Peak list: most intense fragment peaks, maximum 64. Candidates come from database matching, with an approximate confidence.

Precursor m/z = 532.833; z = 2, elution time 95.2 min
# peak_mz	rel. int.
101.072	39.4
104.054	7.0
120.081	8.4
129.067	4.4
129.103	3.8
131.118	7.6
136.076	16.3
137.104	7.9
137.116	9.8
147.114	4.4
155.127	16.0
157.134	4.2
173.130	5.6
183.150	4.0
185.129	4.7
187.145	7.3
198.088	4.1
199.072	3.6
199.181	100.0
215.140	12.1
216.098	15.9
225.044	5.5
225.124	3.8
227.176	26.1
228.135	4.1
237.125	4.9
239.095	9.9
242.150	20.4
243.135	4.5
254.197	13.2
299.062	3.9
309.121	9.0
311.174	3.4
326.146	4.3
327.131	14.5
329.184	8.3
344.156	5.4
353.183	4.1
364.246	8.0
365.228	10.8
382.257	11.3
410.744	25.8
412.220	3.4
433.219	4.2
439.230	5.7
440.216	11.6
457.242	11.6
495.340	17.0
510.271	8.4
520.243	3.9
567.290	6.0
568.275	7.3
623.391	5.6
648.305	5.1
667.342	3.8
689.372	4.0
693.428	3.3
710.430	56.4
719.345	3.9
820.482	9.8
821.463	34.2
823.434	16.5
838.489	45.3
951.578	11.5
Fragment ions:
155.127  y1 +K[Label:13C(6)15N(2)]
254.197  y2 +V
382.257  y3 +Q
495.340  y4 +L
710.430  y6 +SQ
838.489  y7 +Q
951.578  y8 +L
227.176  b2 +LL
137.116  y1-H2O
364.246  y3-H2O
365.228  y3-NH3
820.482  y7-H2O
821.463  y7-NH3
410.744  y7-H2O++
199.181  a2
198.088  int QS-H2O
216.098  int QS
228.135  int QV
242.150  int LQ
311.174  int LQS-H2O
326.146  int QSQ-H2O
329.184  int LQS
344.156  int QSQ
457.242  int LQSQ
101.072  imm(Q)
Potential peptides:
1. LLQSQLQVK[Label:13C(6)15N(2)]: 0.99
Elemental formula: C41[13C]6H85N11[15N]2O14 | Calculated monoisotopic mass: 1063.6481 Da | Share of listed intensity explained: 67% | Bonds covered: 7 of 8 | Protein match: Splicing factor 45 (RBM17, Q96I25) | Protein positions: 25-33 | Organism: Homo sapiens | Neutral mass: 1063.651 Da | Residues whose order the peaks leave open: S4-Q5

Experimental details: The material is from Homo sapiens. Recorded for this sample: strain: SNU-5; material: cells; health: stomach cancer; fraction: fraction 7. The protein sample was treated with trypsin for digestion. Which instrument and fragmentation? Q Exactive and HCD.